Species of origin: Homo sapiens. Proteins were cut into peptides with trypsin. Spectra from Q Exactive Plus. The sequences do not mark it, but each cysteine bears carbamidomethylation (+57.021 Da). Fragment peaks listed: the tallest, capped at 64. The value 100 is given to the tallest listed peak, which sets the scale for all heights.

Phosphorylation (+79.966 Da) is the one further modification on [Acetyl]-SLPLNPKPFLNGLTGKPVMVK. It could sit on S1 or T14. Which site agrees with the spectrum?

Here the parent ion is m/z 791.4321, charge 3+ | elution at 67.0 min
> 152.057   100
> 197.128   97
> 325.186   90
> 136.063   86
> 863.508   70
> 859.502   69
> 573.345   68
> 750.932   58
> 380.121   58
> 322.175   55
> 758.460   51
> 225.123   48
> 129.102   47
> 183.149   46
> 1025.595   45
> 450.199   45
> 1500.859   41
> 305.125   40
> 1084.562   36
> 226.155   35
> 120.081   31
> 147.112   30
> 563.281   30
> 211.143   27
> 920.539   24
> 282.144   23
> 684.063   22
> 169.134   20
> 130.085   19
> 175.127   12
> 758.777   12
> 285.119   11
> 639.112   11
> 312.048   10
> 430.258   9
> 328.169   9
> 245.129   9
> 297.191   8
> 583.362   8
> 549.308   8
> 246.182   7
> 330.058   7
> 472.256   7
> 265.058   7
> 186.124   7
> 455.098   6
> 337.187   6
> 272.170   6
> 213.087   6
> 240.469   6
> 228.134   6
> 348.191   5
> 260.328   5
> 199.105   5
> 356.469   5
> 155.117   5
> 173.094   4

The observation of y14++ at 750.932, y8 at 859.502 and y16++ at 863.508 is consistent with S1 and inconsistent with T14. S1 is the site: [Acetyl]-S[Phospho]LPLNPKPFLNGLTGKPVMVK.

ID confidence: 0.99
Labelled peaks: 325.186 = internal PLN; 863.508 = y16++; 859.502 = y8; 573.345 = y5; 750.932 = y14++; 322.175 = b3-H3PO4; 758.460 = y7; 225.123 = b2-H3PO4; 129.102 = y1-H2O; 1025.595 = y19++; 1500.859 = y14; 120.081 = imm(F); 147.112 = y1; 920.539 = y17++; 684.063 = y19+++; 130.085 = y1-NH3; 758.777 = precursor-H3PO4+++; 430.258 = y8++; 328.169 = internal PVM; 583.362 = internal PKPFL; 549.308 = b5-H3PO4; 246.182 = y2; 472.256 = internal PFLN